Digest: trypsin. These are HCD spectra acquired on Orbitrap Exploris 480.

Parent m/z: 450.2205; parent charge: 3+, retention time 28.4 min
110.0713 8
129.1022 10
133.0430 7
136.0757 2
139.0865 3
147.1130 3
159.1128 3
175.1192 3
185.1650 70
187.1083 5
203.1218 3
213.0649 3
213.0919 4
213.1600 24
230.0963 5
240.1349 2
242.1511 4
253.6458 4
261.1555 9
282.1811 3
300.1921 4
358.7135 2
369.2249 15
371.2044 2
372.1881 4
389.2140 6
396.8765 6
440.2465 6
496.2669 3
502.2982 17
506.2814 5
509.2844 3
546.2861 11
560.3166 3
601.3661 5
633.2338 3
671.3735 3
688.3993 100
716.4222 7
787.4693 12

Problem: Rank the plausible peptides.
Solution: C[+57.0215]PPDYPIHPPR
Estimated confidence: 0.99

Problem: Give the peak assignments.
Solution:
110.0713  imm. H
133.0430  a1
136.0757  imm. Y
175.1192  y1
230.0963  a2
253.6458  y4++
358.7135  y6++
369.2249  y3
396.8765  y10+++
440.2465  y7++
506.2814  y4
546.2861  y9++
633.2338  b5
716.4222  y6